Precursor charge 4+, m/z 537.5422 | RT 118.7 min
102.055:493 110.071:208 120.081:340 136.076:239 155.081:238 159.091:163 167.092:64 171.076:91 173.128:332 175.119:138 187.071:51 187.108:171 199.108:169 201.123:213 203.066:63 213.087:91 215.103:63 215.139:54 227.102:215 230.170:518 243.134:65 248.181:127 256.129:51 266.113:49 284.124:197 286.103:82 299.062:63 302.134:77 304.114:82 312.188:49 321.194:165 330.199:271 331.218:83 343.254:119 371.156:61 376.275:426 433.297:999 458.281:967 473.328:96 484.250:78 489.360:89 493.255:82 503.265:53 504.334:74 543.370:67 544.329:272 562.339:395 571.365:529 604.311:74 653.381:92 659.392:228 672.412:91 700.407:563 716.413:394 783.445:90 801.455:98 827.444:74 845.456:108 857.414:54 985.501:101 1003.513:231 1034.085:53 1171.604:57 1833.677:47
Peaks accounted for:
376.275 → y1 +K[+229.1629]
433.297 → y2 +G
562.339 → y3 +E
659.392 → y4 +P
330.199 → y4++
716.413 → y5 +G
845.456 → y6 +E
343.254 → b1 +[+229.1629]-L
458.281 → b2 +D
571.365 → b3 +I
700.407 → b4 +E
801.455 → b5 +T
1003.513 → b7 +SD
544.329 → y3-H2O
321.194 → y4-H2O++
827.444 → y6-H2O
783.445 → b5-H2O
985.501 → b7-H2O
1171.604 → b9-H2O
543.370 → a3
672.412 → a4
155.081 → int. GP
173.128 → int. SL-CO
187.071 → int. EG
187.108 → int. VS
199.108 → int. PE-CO
201.123 → int. SL
203.066 → int. SD
215.103 → int. DV
215.139 → int. IE-CO
227.102 → int. PE
243.134 → int. IE
266.113 → int. EGP-H2O
284.124 → int. EGP
286.103 → int. TSD-H2O
302.134 → int. SDV
304.114 → int. TSD
102.055 → imm E
230.170 → intact tag
Sequences that fit:
#1 [+229.1629]-LDIETSDVSLEGPEGK[+229.1629]	99%
Modified residues: a TMT 6/10/11-plex tag on the N-terminus and a TMT 6/10/11-plex tag on K16
Monoisotopic mass: 2146.1411 Da
Backbone bonds with an ion: 12 of 15
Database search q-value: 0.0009
Protein match: AHNAK nucleoprotein (Ahnak, E9Q616)
Location: 1161-1176
Order not fixed by the main ion series: S6-D7, V8-L10

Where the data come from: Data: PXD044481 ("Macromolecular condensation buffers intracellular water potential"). The sample derives from Mus musculus. Conditions of this sample: material: primary lung fibroblasts; tmt channels: control, hypoosmotic, hyperosmotic, low temperature, high temperature (duplicates) mixed in one run. Proteins were digested with trypsin. Peptides were fragmented with HCD and the spectra were recorded on Q Exactive.